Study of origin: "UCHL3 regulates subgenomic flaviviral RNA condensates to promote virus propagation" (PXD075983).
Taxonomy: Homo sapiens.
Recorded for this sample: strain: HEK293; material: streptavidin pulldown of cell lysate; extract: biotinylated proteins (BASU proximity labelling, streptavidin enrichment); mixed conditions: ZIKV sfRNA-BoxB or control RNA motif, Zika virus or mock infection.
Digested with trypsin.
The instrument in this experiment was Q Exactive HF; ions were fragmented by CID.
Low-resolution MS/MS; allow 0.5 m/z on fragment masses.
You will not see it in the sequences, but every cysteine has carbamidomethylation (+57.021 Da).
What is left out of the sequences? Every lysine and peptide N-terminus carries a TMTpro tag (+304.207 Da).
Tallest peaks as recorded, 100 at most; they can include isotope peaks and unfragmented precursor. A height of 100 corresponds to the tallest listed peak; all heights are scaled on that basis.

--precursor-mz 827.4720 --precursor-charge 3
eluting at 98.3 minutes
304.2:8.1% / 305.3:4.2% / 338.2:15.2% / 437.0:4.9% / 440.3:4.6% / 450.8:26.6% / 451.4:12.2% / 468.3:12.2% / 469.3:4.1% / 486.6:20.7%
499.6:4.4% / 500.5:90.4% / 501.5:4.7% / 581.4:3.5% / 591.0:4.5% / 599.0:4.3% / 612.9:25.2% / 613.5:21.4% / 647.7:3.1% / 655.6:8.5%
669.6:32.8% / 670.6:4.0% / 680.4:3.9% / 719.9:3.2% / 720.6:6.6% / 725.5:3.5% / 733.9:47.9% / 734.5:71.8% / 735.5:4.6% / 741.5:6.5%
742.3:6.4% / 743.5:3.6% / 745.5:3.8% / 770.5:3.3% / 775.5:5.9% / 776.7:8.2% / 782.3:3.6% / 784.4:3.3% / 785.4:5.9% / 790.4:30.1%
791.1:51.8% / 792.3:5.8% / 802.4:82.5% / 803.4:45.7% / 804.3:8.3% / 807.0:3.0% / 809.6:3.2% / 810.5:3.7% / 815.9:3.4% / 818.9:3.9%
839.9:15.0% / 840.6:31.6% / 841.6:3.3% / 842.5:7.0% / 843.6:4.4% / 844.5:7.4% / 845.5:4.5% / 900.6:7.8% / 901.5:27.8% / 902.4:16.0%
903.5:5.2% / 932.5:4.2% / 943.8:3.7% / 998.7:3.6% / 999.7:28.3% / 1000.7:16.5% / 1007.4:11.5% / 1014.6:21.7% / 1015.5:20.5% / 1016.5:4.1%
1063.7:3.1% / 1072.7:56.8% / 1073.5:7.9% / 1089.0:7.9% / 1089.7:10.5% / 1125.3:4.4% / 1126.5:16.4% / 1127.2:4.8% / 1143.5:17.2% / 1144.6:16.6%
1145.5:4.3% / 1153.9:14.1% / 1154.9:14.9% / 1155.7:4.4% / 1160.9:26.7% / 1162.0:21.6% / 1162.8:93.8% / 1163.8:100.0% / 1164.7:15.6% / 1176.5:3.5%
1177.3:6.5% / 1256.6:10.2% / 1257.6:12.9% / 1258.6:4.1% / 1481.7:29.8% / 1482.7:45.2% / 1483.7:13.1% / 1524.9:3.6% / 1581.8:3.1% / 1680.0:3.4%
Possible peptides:
1. YKVPQLEIVPNSAEER: 0.99
Modified residues: only the fixed ones
Mass error: +0.4 ppm
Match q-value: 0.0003
Residues the ladder does not order: P4-Q5, P10-E14
Peak identities: 304.2 y2, 440.3 a1, 450.8 b2++, 451.4 y8++, 468.3 b1, 469.3 b1 iso1, 500.5 b3++, 612.9 b5++, 669.6 b6++, 733.9 b7++, 741.5 y13++, 784.4 y7-H2O, 785.4 y7-NH3, 790.4 b8++, 791.1 y14++, 802.4 y7, 803.4 y7 iso1, 839.9 b9++, 900.6 b2, 901.5 y8, 902.4 y8 iso1, 999.7 b3, 1000.7 b3 iso1, 1007.4 y15++, 1014.6 y9, 1143.5 y10, 1153.9 b15++, 1256.6 y11, 1481.7 y13